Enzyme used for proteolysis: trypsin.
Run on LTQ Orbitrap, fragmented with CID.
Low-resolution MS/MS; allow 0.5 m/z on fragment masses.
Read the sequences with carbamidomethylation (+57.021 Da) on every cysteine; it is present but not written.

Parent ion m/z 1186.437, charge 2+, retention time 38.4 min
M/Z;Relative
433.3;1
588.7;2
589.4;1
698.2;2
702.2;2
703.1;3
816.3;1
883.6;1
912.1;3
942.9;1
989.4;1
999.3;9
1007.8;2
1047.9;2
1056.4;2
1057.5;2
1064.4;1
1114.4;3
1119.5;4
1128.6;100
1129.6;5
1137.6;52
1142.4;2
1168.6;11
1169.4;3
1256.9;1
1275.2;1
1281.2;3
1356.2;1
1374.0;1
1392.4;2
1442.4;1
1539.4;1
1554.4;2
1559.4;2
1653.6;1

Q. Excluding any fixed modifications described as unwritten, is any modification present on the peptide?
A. Modified: yes (phosphorylation on S10).

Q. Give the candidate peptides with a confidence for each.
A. EMCEGLLEES[+79.9663]DGEDEHEAGR, 99%

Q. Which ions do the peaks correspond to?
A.
mz,ion
698.2,y6
999.3,y9
1114.4,y10
1281.2,y11
912.1,y16++
1056.4,y18++
1392.4,y12-H2O
702.2,b6-H2O
703.1,b6-NH3
1137.6,prec-H3PO4++

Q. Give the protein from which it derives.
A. Ribosome biogenesis protein NOP53 (Nop53, Q8BK35), residues 296 to 315.

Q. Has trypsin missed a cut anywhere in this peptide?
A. None present.

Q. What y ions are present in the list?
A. y6, y9, y10, y11, y16 and y18.

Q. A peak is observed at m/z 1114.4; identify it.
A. What appears at m/z 1114.4 is y10, namely the last 10 residues (DGEDEHEAGR), charge 1+.